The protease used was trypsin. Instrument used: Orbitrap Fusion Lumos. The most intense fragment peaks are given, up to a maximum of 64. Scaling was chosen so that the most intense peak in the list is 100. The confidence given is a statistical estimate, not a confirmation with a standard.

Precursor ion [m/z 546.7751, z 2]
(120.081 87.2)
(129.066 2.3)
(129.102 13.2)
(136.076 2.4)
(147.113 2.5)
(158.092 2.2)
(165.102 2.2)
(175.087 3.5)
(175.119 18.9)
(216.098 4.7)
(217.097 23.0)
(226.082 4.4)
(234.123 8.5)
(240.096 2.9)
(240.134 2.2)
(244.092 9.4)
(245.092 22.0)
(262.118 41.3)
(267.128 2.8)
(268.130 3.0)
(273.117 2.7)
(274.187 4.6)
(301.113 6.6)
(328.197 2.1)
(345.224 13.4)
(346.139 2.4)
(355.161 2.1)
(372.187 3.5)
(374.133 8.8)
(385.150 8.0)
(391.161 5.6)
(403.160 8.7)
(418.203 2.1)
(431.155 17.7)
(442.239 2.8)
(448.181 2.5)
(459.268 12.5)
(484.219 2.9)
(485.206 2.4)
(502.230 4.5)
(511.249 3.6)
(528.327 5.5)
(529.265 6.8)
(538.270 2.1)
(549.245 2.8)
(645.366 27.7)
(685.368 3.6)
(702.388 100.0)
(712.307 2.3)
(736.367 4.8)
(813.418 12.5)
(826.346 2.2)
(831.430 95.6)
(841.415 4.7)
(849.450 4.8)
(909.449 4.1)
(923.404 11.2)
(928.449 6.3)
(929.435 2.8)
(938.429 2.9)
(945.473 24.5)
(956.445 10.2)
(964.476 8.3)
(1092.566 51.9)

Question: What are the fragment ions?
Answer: 120.081: immonium F, 158.092: y1-NH3, 175.119: y1, 216.098: int NE-CO, 226.082: int NE-H2O, 234.123: a2, 244.092: int NE, 245.092: b2-NH3, 262.118: b2, 273.117: int SNA, 274.187: y2, 301.113: int NEG, 328.197: y3-NH3, 345.224: y3, 372.187: int VSNA, 374.133: b3-NH3, 391.161: b3, 431.155: b4-NH3, 442.239: y4-NH3, 448.181: b4, 459.268: y4, 645.366: y6, 685.368: y7-NH3, 702.388: y7, 813.418: y8-H2O, 831.430: y8, 928.449: y9-NH3, 945.473: y9

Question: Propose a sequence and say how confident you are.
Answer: FNEGVSNAVR, probability 0.99

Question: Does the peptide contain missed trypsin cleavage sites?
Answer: None were missed.

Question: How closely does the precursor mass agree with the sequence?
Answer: Theoretical m/z 546.7753; mass error -0.3 ppm.

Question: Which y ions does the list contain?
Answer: y1, y2, y3, y4, y6, y7, y8 and y9.

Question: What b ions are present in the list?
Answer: b2, b3 and b4.